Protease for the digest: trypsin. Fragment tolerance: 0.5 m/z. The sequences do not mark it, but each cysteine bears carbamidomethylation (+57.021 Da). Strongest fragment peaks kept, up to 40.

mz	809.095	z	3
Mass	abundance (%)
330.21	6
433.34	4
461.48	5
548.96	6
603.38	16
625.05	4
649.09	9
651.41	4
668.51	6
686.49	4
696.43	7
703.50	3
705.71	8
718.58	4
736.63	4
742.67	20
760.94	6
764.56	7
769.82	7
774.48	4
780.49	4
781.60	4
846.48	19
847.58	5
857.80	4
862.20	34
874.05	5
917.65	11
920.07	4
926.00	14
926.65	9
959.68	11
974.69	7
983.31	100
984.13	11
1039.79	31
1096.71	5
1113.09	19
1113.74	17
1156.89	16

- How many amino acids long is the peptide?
  It contains 22 residues.

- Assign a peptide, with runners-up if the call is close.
  - ISFINQIAELAEHLGADIESVR (almost certain)

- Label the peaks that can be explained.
  b3-18 at 330.21; b4 at 461.48; y10^2 at 548.96; y5 at 603.38; y12^2 at 649.09; b6-17 at 686.49; y13-18^2 at 696.43; b6 at 703.50; y13^2 at 705.71; y6 at 718.58; y20^3 at 742.67; y14-18^2 at 760.94; y14^2 at 769.82; b14-18^2 at 781.60; y8 at 846.48; y8 iso1 at 847.58; y16^2 at 862.20; y17^2 at 926.00; y9 or b18-18^2 at 959.68; y18^2 at 983.31; y19^2 at 1039.79; y10 at 1096.71; y20^2 at 1113.09; y21^2 at 1156.89

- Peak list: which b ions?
  b4 and b6.

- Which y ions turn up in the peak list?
  y5, y6, y8, y10, y12, y13, y14, y16, y17, y18, y19, y20 and y21.

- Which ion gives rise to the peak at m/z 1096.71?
  The peak at m/z 1096.71 belongs to y10, i.e. the last 10 residues (HLGADIESVR), charge 1+.

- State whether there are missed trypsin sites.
  None were missed.